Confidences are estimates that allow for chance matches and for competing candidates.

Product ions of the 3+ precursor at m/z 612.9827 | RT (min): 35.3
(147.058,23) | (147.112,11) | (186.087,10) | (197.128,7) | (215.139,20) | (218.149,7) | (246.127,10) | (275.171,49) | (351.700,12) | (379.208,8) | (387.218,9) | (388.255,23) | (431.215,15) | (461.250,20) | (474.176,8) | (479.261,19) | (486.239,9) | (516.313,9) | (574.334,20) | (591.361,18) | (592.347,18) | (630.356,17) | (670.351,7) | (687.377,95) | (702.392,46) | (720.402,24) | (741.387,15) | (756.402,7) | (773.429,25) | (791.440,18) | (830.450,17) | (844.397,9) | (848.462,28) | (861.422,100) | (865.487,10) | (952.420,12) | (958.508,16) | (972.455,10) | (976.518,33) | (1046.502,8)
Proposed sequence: EIVHIQAGQC(pam)GNQIGAK (low) or EIVHLQAGQC(pam)GNQIGAK (low)
Observed mass: 1835.926 Da
Explained peaks, taking the likeliest candidate: 147.112 [y1] | 186.087 [internal-GQ] | 215.139 [a2] | 218.149 [y2] | 275.171 [y3] | 351.700 [b6-H2O 2+] | 379.208 [internal-HIQ] | 387.218 [b7-H2O 2+] | 388.255 [y4] | 431.215 [y8 2+] | 461.250 [b4-H2O] | 474.176 [internal-QC(pam)GN] | 479.261 [b4] | 516.313 [y5] | 574.334 [b5-H2O] | 592.347 [b5] | 630.356 [y6] | 670.351 [y7-NH3] | 687.377 [y7] | 702.392 [b6-H2O] | 720.402 [b6] | 773.429 [b7-H2O] | 791.440 [b7] | 830.450 [b8-H2O] | 844.397 [y8-NH3] | 848.462 [b8] | 861.422 [y8] | 958.508 [b9-H2O] | 972.455 [y9-NH3] | 976.518 [b9] | 1046.502 [y10]

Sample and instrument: Recorded for this sample: organism: Papio (baboon). Enzymatic digestion was performed using trypsin. Acquisition details: instrument Orbitrap Fusion Lumos, fragmentation HCD.